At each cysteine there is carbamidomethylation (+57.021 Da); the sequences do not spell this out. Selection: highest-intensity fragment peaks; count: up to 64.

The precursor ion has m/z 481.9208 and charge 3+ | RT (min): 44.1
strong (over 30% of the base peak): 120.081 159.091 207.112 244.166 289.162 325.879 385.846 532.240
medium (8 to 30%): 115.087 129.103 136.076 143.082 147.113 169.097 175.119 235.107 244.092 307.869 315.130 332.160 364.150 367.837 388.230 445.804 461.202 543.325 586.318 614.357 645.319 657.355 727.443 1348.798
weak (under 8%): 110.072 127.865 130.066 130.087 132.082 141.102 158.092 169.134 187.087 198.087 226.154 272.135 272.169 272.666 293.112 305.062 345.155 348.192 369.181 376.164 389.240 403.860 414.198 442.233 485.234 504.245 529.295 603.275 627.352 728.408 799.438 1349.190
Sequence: PAYEAIAAAGDAVPK, probability 0.99
Calculated monoisotopic mass: 1442.7405 Da | Error: +0.0 ppm | Backbone bonds with an ion: 10 of 14 | Protein match: 5-methyltetrahydropteroyltriglutamate--homocysteine S-methyltransferase (SMACR_05345, A0A8S8ZWH3) | Position in protein: 227-241 | Species: Sordaria macrospora | Precursor neutral mass: 1442.741 Da | Residues the ladder does not order: P1-A2, D11-V13
Peak labels: 129.103 = y1-H2O; 130.087 = y1-NH3; 136.076 = immonium Y; 141.102 = a2; 147.113 = y1; 169.097 = b2; 226.154 = y2-H2O; 244.092 = internal AGD; 244.166 = y2; 315.130 = internal AAGD; 332.160 = b3; 364.150 = internal AYE; 461.202 = b4; 504.245 = a5; 529.295 = y5; 532.240 = b5; 586.318 = y6; 645.319 = b6; 657.355 = y7

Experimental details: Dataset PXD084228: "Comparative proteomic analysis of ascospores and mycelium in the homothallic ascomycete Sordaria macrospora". Taxonomy: Sordaria macrospora. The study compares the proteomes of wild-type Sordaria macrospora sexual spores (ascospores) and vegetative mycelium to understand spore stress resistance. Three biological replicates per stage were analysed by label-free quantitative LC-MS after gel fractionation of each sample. Sample details: genotype: wild type; medium: SWG medium. The proteins had been digested by trypsin. Note that the data were acquired on Q Exactive HF with HCD fragmentation.